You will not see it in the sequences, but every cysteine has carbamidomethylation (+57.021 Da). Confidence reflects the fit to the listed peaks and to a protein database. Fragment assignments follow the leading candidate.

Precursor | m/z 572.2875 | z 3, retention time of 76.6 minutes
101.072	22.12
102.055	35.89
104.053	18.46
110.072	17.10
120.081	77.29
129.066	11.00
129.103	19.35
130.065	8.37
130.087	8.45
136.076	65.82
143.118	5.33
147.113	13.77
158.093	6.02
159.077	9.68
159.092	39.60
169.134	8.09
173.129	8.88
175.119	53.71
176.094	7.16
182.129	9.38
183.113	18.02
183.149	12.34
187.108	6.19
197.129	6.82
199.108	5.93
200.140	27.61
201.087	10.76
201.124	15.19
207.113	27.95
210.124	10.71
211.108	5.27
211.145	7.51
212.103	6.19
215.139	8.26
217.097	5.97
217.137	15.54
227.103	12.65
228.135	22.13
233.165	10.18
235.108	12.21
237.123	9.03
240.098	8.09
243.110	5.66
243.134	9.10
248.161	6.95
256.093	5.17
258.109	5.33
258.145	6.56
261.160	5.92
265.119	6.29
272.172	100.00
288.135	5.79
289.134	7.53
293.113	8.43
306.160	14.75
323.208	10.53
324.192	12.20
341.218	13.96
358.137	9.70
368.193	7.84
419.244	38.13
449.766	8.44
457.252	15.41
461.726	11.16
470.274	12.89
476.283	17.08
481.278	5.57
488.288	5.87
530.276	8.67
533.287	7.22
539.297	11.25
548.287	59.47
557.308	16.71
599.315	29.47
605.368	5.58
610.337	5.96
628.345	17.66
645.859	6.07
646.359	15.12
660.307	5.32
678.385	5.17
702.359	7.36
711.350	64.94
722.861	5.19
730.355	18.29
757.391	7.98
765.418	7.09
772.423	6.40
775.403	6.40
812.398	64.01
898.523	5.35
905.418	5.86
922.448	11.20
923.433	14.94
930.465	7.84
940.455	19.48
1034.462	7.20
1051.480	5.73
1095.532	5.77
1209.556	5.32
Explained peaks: {"y(1) +R": 175.119, "y(2) +M": 306.160, "y(3) +L": 419.244, "y(3)++": 210.124, "y(4) +E": 548.287, "y(5) +Y": 711.350, "y(6) +T": 812.398, "y(7) +Q": 940.455, "b(2) +QV": 228.135, "b(3) +I": 341.218, "b(4) +F": 488.288, "b(6) +SA": 646.359, "b(7) +E": 775.403, "y(1)-NH3": 158.093, "y(2)-NH3": 289.134, "y(4)-H2O": 530.276, "y(7)-H2O": 922.448, "y(7)-NH3": 923.433, "y(7)-H2O++": 461.726, "y(8)-H2O": 1051.480, "y(10)-H2O": 1209.556, "b(2)-NH3": 211.108, "b(3)-H2O": 323.208, "b(3)-NH3": 324.192, "b(4)-H2O": 470.274, "b(5)-H2O": 557.308, "b(6)-H2O": 628.345, "b(7)-H2O": 757.391, "a(1)": 101.072, "a(2)": 200.140, "internal SA": 159.077, "internal AE": 201.087, "internal FS-CO": 207.113, "internal EL-CO": 215.139, "internal FS-H2O": 217.097, "internal IF-CO": 233.165, "internal FS": 235.108, "internal TY-CO": 237.123, "internal EQ-H2O": 240.098, "internal EL": 243.134, "internal EQ": 258.109, "internal IF": 261.160, "internal TY": 265.119, "internal YE": 293.113, "imm E": 102.055, "imm M": 104.053, "imm F": 120.081, "imm Y": 136.076}
Top candidate: QVIFSAEQTYELMR
Reliability: firm, 99%
Alternative assignments: none in contention
Elemental formula: C76H119N19O24S; Error: +0.6 ppm; Explained intensity: 60%; Backbone bonds with an ion: 11 of 13; Protein's organism: Homo sapiens

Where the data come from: Derived from Homo sapiens. Recorded for this sample: material: kidney tissue; method: LC-MS/MS, Q Exactive HF. The protease used was trypsin. Peptides were fragmented with HCD.